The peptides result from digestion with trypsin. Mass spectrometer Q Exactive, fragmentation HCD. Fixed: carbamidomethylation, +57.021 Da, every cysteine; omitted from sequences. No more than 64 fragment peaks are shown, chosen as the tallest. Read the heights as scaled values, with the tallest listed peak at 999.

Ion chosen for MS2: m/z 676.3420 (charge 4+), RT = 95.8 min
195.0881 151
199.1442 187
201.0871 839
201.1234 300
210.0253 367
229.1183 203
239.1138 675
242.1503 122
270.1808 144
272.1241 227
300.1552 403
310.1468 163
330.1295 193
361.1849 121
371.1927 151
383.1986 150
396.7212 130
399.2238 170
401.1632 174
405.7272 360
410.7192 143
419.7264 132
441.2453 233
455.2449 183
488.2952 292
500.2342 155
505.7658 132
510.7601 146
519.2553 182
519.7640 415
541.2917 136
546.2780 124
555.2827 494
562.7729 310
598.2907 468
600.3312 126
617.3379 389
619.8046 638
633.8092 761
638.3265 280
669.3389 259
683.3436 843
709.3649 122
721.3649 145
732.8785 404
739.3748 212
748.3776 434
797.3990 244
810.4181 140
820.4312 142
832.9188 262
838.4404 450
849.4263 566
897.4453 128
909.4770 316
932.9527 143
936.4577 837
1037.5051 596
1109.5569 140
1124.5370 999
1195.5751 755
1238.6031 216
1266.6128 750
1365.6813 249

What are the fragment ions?
int VV 199.14; int AE 201.09; int TV 201.12; int EV 229.12; b2 239.11; int VAA 242.15; int VVA 270.18; int AEA 272.12; int VAE 300.16; int EAE 330.13; b7-H2O(2+) 361.18; int VAEA 371.19; int AEVV 399.22; b8-H2O(2+) 410.72; b8(2+) 419.73; b9(2+) 455.24; y4 488.30; b10-H2O(2+) 510.76; y9(2+) 519.26; b10(2+) 519.76; b11-H2O(2+) 546.28; b11(2+) 555.28; y10(2+) 562.77; y11(2+) 598.29; y5 617.34; b12(2+) 619.80; y12(2+) 633.81; b6 638.33; b13(2+) 669.34; y13(2+) 683.34; b7-H2O 721.36; y14(2+) 732.88; b7 739.37; y6 748.38; y15(2+) 797.40; b8-H2O 820.43; y16(2+) 832.92; b8 838.44; y7 849.43; y17(2+) 897.45; b9 909.48; y18(2+) 932.95; y8 936.46; y9 1037.51; b11 1109.56; y10 1124.54; y11 1195.58; b12 1238.60; y12 1266.61; y13 1365.68

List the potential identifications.
#1 THAKAETVAEAEVVAASTSTMENAKR (confidence 99%)

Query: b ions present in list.
b2, b6, b7, b8, b9, b10, b11, b12 and b13.

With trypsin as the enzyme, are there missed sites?
No cut occurred after K4 and K25, so the count is 2.